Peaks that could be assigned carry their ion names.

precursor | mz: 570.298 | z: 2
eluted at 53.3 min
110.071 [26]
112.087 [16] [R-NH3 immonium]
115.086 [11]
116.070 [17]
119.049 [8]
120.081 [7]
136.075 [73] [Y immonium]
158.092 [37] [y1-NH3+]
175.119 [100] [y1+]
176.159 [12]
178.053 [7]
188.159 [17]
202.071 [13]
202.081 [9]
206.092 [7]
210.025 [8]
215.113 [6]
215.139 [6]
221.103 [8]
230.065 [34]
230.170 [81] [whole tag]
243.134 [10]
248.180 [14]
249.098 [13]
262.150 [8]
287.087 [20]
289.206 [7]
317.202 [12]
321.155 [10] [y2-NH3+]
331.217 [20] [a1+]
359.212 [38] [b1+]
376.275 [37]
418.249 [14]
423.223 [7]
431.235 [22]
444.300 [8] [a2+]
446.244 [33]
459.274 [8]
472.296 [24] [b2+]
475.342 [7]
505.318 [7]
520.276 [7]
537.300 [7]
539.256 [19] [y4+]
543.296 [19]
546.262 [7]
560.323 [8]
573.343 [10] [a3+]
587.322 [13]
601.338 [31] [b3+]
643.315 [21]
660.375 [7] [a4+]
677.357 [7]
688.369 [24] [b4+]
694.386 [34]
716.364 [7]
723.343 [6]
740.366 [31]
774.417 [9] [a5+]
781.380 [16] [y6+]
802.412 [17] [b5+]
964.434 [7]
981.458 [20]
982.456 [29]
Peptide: (+229.16)-ELESNYR, almost certain
PTMs: a TMT 6/10/11-plex tag on the N-terminus
Formula: C46[13C]4H79N12[15N]O17
Calculated mass: 1138.5821 Da
Species: Homo sapiens

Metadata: This sample is of Homo sapiens origin. Conditions of this sample: strain: KKU-213; material: biliary tract cancer cells; extract: whole proteome. Protease for the digest: trypsin. The mass spectrometer used for acquisition was Q Exactive.